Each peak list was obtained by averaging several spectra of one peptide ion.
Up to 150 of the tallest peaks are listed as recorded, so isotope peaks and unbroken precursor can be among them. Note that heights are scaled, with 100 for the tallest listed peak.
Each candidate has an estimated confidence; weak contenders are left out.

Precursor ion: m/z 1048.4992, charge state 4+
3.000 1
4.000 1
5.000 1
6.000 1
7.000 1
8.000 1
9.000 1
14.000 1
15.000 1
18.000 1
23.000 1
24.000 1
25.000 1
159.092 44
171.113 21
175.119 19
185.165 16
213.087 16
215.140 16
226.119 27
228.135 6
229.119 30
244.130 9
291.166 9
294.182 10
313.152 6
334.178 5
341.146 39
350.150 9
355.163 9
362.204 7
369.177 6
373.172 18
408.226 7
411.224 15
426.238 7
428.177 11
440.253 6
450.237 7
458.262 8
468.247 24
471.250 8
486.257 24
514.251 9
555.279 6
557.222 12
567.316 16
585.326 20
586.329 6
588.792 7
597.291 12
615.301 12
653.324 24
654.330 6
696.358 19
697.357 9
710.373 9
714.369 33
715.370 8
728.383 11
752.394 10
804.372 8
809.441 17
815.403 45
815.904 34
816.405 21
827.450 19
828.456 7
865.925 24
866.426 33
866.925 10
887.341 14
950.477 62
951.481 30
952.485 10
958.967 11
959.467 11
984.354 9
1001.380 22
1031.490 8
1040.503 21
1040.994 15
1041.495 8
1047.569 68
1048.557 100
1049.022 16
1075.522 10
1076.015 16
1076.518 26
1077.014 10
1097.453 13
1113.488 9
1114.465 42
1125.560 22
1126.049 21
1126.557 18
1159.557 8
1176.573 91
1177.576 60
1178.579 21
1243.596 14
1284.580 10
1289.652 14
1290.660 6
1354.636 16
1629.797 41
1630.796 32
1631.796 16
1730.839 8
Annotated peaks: W immonium = 159.092; int(VA) = 171.113; int(PD) = 213.087; b3-H2O = 226.119; int(NI) = 228.135; int(VE) = 229.119; b3 = 244.130; y2 = 294.182; int(VAY) = 334.178; int(PDQ) = 341.146; int(YW) = 350.150; b4-H2O = 355.163; b4 = 373.172; y3 = 408.226; a5 = 458.262; b5-H2O = 468.247; int(ELVE) = 471.250; b5 = 486.257; b6-H2O = 567.316; b6 = 585.326; b6+i = 586.329; y10²⁺ = 588.792; b7-H2O = 696.358; b7-H2O+i = 697.357; b7 = 714.369; b7+i = 715.370; b8-H2O = 809.441; y14²⁺ = 815.403; y14²⁺+i = 815.904; y14²⁺+2i = 816.405; b8 = 827.450; b8+i = 828.456; y15²⁺ = 865.925; y15²⁺+i = 866.426; y15²⁺+2i = 866.925; y8 = 950.477; y8+i = 951.481; y8+2i = 952.485; y16²⁺ = 958.967; y16²⁺+i = 959.467; y17-H2O²⁺ = 1031.490; y17²⁺ = 1040.503; y17²⁺+i = 1040.994; y17²⁺+2i = 1041.495; y18²⁺ = 1076.015; y18²⁺+i = 1076.518; y18²⁺+2i = 1077.014; y19²⁺ = 1125.560; y19²⁺+i = 1126.049; y19²⁺+2i = 1126.557; y10-NH3 = 1159.557; y10 = 1176.573; y10+i = 1177.576; y10+2i = 1178.579; y11 = 1289.652; y11+i = 1290.660; y14 = 1629.797; y14+i = 1630.796; y14+2i = 1631.796; y15 = 1730.839
ID: GSVELVEIPTN[+0.9840]DETNDNIVAYWTPDQLPEPGKEMNFK
How sure: 30%
Alternative assignments: GSVELVEIPTNDETN[+0.9840]DNIVAYWTPDQLPEPGKEMNFK - 30%; GSVELVEIPTNDETNDN[+0.9840]IVAYWTPDQLPEPGKEMNFK - 30%
Protein match: Glucans biosynthesis protein G (mdoG, P33136); Residues: 346-382; Protein's organism: Escherichia coli

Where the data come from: Organism of origin: Escherichia coli. Acquired with HCD fragmentation.